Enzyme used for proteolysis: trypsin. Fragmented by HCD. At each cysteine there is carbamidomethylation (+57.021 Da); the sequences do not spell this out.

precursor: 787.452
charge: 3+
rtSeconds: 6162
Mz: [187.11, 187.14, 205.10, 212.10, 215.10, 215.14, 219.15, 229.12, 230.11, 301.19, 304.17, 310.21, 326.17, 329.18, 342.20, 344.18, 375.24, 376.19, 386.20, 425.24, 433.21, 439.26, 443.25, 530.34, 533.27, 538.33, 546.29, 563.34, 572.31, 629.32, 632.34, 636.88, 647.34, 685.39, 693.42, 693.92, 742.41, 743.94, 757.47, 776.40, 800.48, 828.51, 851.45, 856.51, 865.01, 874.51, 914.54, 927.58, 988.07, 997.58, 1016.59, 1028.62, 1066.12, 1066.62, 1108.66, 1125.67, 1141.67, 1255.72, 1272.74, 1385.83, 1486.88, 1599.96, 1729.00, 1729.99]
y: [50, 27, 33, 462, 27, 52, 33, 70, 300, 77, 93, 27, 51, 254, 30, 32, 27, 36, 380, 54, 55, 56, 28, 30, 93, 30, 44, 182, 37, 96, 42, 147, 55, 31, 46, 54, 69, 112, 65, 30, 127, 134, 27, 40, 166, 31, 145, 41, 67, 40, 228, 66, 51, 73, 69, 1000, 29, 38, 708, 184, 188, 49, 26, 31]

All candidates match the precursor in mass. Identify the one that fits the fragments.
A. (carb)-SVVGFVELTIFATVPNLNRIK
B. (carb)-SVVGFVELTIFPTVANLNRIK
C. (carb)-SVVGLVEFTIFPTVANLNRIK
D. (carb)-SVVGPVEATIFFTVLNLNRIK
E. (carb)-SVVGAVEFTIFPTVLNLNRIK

B ((carb)-SVVGFVELTIFPTVANLNRIK).

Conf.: 0.99
Peaks accounted for: y4 at 530.34, y6 at 757.47, y7 at 828.51, y8 at 927.58, y9 at 1028.62, y10 at 1125.67, y10^2 at 563.34, y11 at 1272.74, y11^2 at 636.88, y12 at 1385.83, y12^2 at 693.42, y13 at 1486.88, y13^2 at 743.94, y14 at 1599.96, y14^2 at 800.48, y15 at 1729.00, y15^2 at 865.01, y16^2 at 914.54, y17^2 at 988.07, y18^2 at 1016.59, y19^2 at 1066.12, b2 at 230.11, b3 at 329.18, b4 at 386.20, b5 at 533.27, b6 at 632.34, y10-NH3 at 1108.66, y11-NH3 at 1255.72, b2-H2O at 212.10, a3 at 301.19, int LT-CO at 187.14, int GF at 205.10, int LT at 215.14, int VE at 229.12, int VGF at 304.17, int VEL at 342.20, int FVE at 376.19, int GFVE at 433.21, int VELT at 443.25, y12^2 iso1 at 693.92, y19^2 iso1 at 1066.62